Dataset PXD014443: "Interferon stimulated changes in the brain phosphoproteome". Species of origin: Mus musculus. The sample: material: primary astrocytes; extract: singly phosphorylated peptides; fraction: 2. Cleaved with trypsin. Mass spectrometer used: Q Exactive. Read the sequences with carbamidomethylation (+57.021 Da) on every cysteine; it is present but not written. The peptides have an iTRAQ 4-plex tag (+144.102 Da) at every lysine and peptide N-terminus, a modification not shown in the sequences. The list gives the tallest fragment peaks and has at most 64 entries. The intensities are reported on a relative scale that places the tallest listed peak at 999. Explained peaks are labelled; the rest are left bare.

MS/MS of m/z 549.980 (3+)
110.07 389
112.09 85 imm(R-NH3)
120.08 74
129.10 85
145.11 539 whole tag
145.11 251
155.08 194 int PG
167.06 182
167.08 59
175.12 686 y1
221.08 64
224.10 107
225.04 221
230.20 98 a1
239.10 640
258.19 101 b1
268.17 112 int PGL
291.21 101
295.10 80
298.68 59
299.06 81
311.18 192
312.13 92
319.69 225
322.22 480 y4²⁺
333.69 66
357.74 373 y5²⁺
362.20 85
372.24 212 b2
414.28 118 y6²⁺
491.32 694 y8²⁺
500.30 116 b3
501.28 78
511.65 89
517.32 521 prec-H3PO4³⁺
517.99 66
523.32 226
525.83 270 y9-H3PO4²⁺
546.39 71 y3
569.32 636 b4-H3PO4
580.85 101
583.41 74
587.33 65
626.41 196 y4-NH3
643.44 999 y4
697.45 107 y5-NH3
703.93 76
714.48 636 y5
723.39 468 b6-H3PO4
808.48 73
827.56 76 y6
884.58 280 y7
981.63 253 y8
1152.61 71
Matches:
1) LNQS[+79.9663]PGLAPVKR - almost certain, 99%
Mods: phosphorylation on S4
Molecular formula: C64[13C]6H123N20[15N]2O21P
Intensity explained: 68%
Bond coverage: 10 of 11
Measured neutral mass: 1646.918 Da